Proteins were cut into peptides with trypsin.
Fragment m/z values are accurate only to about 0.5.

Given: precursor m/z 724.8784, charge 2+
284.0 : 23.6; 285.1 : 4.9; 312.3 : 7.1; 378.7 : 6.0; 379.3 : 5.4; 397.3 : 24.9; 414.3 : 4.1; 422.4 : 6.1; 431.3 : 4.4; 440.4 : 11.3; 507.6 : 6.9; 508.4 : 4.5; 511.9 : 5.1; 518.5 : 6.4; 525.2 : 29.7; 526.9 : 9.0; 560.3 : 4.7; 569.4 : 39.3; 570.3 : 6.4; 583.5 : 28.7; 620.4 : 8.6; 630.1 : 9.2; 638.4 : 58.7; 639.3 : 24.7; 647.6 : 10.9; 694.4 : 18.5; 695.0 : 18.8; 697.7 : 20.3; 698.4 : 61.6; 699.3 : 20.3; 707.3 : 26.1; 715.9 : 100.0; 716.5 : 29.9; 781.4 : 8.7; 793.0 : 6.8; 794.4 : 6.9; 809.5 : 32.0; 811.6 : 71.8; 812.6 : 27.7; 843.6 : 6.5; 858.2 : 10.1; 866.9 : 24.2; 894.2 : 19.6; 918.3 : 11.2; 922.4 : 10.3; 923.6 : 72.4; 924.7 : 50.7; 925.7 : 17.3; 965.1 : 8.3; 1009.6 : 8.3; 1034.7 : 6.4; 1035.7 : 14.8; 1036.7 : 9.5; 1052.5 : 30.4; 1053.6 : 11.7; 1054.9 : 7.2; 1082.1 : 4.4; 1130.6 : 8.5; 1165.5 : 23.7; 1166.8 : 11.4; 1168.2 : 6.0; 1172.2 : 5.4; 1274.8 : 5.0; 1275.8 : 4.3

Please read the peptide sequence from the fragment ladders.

Converting the precursor at m/z 724.8784 (2+) to neutral mass gives 1447.742 Da.

Stepping through the y ions from the C-terminus, beginning from water plus a proton (19.018):
y2 312.3: +293.3 = a gap that may be H + R (this step gives no order)
y3 440.4: +128.1 = K/Q
y4 569.4: +129.0 = E
y5 698.4: +129.0 = E
y6 811.6: +113.2 = L/I
y8 1052.5: +240.9 = a gap that may be K/Q + L/I (this step gives no order)
y9 1165.5: +113.0 = L/I
Delta (MH+ - last y): 283.2 = a gap that may be P + W (this step gives no order)

The b ions, taken from the N-terminus, build up from a proton (1.007):
b2 284.0: +283.0 = a gap that may be P + W (this step gives no order)
b3 397.3: +113.3 = L/I
b4 525.2: +127.9 = K/Q
b5 638.4: +113.2 = L/I
b ion 1009.6: +371.2 = a gap of unknown composition
b ion 1274.8: +265.2 = a gap that may be H + K/Q (this step gives no order)
Subtracting water and the last b ion from MH+: 155.9 = R

b 1274.8 plus y 312.3 differs from the neutral mass plus two protons by 137.3 = H

Reading, N- to C-terminus: [283.0]L(K/Q)LLEE(K/Q)HR (unresolved stretches are given as masses). L is written for L/I.

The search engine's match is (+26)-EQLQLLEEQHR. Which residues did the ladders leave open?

283.0: (+26)-EQ, 283.117 by calculation
Calculated mass 1447.742 Da; observed 1447.742 Da.

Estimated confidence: fairly high, 85%
Ion assignments: y_2 = 312.3 | y_3 = 440.4 | y_4 = 569.4 | y_5 = 698.4 | y_6 = 811.6 | y_8 = 1052.5 | y_8(2+) = 526.9 | y_9 = 1165.5 | y_9(2+) = 583.5 | y_10(2+) = 647.6 | b_2 = 284.0 | b_3 = 397.3 | b_4 = 525.2 | b_5 = 638.4 | b_8 = 1009.6 | b_10 = 1274.8 | y_3-H2O = 422.4 | y_6-NH3 = 794.4 | y_8-H2O = 1034.7 | y_8-NH3 = 1035.7 | b_3-H2O = 379.3 | b_5-H2O = 620.4 | precursor-H2O(2+) = 715.9 | y_4+i = 570.3 | b_5+i = 639.3 | y_5+i = 699.3 | y_6+i = 812.6 | y_8-NH3+i = 1036.7 | y_8+i = 1053.6